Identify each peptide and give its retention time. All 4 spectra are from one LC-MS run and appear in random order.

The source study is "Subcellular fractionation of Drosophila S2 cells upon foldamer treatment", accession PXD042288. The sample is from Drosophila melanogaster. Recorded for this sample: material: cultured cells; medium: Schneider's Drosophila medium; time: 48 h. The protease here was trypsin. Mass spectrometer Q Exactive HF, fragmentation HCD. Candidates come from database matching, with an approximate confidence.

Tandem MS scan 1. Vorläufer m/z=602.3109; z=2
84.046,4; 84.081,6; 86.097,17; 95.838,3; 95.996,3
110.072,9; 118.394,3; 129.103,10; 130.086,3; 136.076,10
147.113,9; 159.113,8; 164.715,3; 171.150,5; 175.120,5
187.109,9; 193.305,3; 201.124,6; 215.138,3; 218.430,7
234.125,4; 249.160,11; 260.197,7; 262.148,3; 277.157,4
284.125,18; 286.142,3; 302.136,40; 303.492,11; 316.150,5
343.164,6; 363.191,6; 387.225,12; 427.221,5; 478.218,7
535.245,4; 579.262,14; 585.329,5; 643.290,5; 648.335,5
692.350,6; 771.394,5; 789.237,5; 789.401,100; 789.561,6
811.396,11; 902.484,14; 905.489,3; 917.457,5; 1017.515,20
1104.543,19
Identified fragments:
| m/z | ion |
|---|---|
| 84.046 | Imm-E-H2O |
| 84.081 | Imm-K-NH3 |
| 86.097 | Imm-L/I |
| 129.103 | y1-H2O |
| 130.086 | y1-NH3 |
| 147.113 | y1 |
| 159.113 | a2 |
| 187.109 | b2 |
| 215.138 | internal LT |
| 284.125 | b3-H2O |
| 302.136 | b3 |
| 316.150 | internal SDL |
| 363.191 | y3 |
| 427.221 | internal PLTD |
| 478.218 | y4 |
| 579.262 | y5 |
| 692.350 | y6 |
| 771.394 | y7-H2O |
| 789.401 | y7 |
| 902.484 | y8 |
| 1017.515 | y9 |
| 1104.543 | y10 |
Rank 1: VSDLPLTDSEK (very strong, 99%)
Eluted at 37.4 min

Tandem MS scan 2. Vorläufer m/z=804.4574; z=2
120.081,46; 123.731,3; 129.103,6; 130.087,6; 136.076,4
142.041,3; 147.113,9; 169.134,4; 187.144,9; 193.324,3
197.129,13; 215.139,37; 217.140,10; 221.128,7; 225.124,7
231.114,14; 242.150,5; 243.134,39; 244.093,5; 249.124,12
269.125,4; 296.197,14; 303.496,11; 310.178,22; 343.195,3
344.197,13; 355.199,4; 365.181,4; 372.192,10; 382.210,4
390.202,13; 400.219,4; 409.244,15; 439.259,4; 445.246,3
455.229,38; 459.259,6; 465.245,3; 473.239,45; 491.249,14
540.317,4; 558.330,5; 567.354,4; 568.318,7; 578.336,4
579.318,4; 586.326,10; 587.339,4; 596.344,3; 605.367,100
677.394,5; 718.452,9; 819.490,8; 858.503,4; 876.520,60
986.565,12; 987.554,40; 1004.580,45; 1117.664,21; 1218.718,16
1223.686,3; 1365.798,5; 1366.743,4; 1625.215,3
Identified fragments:
| m/z | ion |
|---|---|
| 120.081 | Imm-F |
| 129.103 | y1-H2O |
| 130.087 | y1-NH3 |
| 136.076 | Imm-Y |
| 147.113 | y1 |
| 169.134 | internal PV-CO |
| 197.129 | internal PV |
| 215.139 | a2 |
| 221.128 | internal FT-CO |
| 225.124 | b2-H2O |
| 231.114 | internal FT-H2O |
| 242.150 | internal IQ |
| 243.134 | b2 |
| 249.124 | internal FT |
| 296.197 | internal PVV |
| 310.178 | y2 |
| 372.192 | b3-H2O |
| 390.202 | b3 |
| 400.219 | internal TIQG |
| 409.244 | y3 |
| 459.259 | internal PVVY |
| 473.239 | b4-H2O |
| 491.249 | b4 |
| 586.326 | b5-H2O |
| 605.367 | y5 |
| 718.452 | y6 |
| 819.490 | y7 |
| 858.503 | y8-H2O |
| 876.520 | y8 |
| 986.565 | y9-H2O |
| 987.554 | y9-NH3 |
| 1004.580 | y9 |
| 1117.664 | y10 |
| 1218.718 | y11 |
Rank 1: ELFTIQGTIPVVYK (very strong, 99%)
Eluted at 59.9 min

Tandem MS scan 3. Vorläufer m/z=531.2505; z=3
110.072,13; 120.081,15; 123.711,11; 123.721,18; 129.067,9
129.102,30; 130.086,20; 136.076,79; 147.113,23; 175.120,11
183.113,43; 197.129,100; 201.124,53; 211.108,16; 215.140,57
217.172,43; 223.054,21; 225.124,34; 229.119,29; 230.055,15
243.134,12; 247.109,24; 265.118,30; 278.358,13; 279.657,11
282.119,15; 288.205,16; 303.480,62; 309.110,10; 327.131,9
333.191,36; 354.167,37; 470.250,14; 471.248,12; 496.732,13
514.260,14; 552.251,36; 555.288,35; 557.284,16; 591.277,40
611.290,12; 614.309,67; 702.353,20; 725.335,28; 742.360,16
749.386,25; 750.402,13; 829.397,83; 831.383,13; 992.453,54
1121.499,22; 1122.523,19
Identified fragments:
| m/z | ion |
|---|---|
| 110.072 | Imm-H |
| 129.102 | y1-H2O |
| 130.086 | y1-NH3 |
| 136.076 | Imm-Y |
| 147.113 | y1 |
| 201.124 | internal EV-CO |
| 211.108 | internal EV-H2O |
| 215.140 | a2 |
| 225.124 | b2-H2O |
| 229.119 | internal EV |
| 243.134 | b2 |
| 282.119 | internal GSH |
| 333.191 | y2 |
| 354.167 | b3-H2O |
| 470.250 | y3 |
| 471.248 | b4 |
| 496.732 | y8++ |
| 552.251 | y9-H2O++ |
| 557.284 | y4 |
| 614.309 | y5 |
| 725.335 | y6-NH3 |
| 742.360 | y6 |
| 829.397 | y7 |
| 992.453 | y8 |
| 1121.499 | y9 |
Rank 1: ELEVEYSQGSHWK (very strong, 99%)
Eluted at 37.6 min

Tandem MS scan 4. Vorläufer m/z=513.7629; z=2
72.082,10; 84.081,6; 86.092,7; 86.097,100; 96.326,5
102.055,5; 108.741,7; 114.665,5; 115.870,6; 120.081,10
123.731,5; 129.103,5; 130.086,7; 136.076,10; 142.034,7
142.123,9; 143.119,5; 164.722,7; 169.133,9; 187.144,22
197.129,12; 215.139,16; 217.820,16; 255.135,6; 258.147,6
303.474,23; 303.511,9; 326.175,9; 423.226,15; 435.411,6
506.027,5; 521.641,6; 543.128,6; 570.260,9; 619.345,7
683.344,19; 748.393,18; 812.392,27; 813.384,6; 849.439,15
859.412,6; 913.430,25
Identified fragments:
| m/z | ion |
|---|---|
| 84.081 | Imm-K-NH3 |
| 86.097 | Imm-L/I |
| 102.055 | Imm-E |
| 120.081 | Imm-F |
| 129.103 | y1-H2O |
| 130.086 | y1-NH3 |
| 187.144 | a2 |
| 197.129 | b2-H2O |
| 215.139 | b2 |
| 258.147 | y2-H2O |
| 326.175 | b3-H2O |
| 423.226 | y3 |
| 570.260 | y4 |
| 619.345 | y5-CH4SO |
| 683.344 | y5 |
| 748.393 | y6-CH4SO |
| 812.392 | y6 |
| 849.439 | y7-CH4SO |
| 913.430 | y7 |
Rank 1: LTELM[Oxidation]FEK (very strong, 99%)
Eluted at 40.5 min